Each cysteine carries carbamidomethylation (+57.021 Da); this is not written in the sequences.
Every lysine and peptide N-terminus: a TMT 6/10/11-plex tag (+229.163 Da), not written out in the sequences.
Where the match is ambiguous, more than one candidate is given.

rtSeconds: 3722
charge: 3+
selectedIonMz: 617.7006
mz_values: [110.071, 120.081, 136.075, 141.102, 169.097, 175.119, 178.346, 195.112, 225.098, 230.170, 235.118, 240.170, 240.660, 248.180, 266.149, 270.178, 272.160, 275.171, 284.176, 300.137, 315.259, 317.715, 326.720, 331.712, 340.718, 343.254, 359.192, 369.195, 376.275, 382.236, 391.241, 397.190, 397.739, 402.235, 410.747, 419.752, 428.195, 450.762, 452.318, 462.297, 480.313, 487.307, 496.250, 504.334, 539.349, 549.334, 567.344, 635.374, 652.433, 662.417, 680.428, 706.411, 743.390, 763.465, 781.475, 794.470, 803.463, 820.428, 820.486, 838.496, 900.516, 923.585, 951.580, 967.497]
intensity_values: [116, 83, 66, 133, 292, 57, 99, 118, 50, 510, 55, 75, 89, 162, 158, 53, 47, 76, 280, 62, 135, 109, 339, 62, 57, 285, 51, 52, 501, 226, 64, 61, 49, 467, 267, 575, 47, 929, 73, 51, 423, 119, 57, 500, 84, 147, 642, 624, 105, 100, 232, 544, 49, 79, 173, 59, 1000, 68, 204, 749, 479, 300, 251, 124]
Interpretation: IHSITGLPPAMQK, very high
Mods: only the fixed ones
Chemical formula: C78[13C]8H145N19[15N]2O21S
Calculated monoisotopic mass: 1850.0854 Da
Error: -2.9 ppm
Cleavages seen: 12 of 12
Neutral mass: 1850.080 Da
Order not fixed by the main ion series: none
Identified fragments: 110.071 imm(H), 141.102 internal PA-CO, 169.097 internal PA, 195.112 internal PP, 225.098 internal HS, 230.170 whole tag, 240.660 b2²⁺, 266.149 internal PPA, 272.160 internal ITG, 275.171 b3-H2O²⁺, 284.176 b3²⁺, 300.137 internal PAM, 315.259 a1, 331.712 b4-H2O²⁺, 340.718 b4²⁺, 343.254 b1, 359.192 internal SITG, 376.275 y1, 382.236 b5-H2O²⁺, 391.241 b5²⁺, 397.190 internal PPAM, 402.235 y5²⁺, 410.747 b6-H2O²⁺, 419.752 b6²⁺, 428.195 internal PAMQ, 450.762 y6²⁺, 452.318 a2, 462.297 b2-H2O, 480.313 b2, 487.307 y2-NH3, 504.334 y2, 539.349 a3, 549.334 b3-H2O, 567.344 b3, 635.374 y3, 652.433 a4, 662.417 b4-H2O, 680.428 b4, 706.411 y4, 763.465 b5-H2O, 781.475 b5, 803.463 y5, 820.486 b6-H2O, 838.496 b6, 900.516 y6, 923.585 a7, 951.580 b7

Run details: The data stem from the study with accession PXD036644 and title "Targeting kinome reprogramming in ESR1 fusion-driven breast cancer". The study covers Homo sapiens and Mus musculus. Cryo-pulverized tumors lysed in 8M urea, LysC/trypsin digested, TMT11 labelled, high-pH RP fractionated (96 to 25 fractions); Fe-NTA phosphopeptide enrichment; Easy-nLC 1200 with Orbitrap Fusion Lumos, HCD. Sample details: material: patient-derived xenograft tumor; clinical group: ER-positive breast cancer; fraction: 04. enzyme=trypsin. The method of fragmentation was HCD.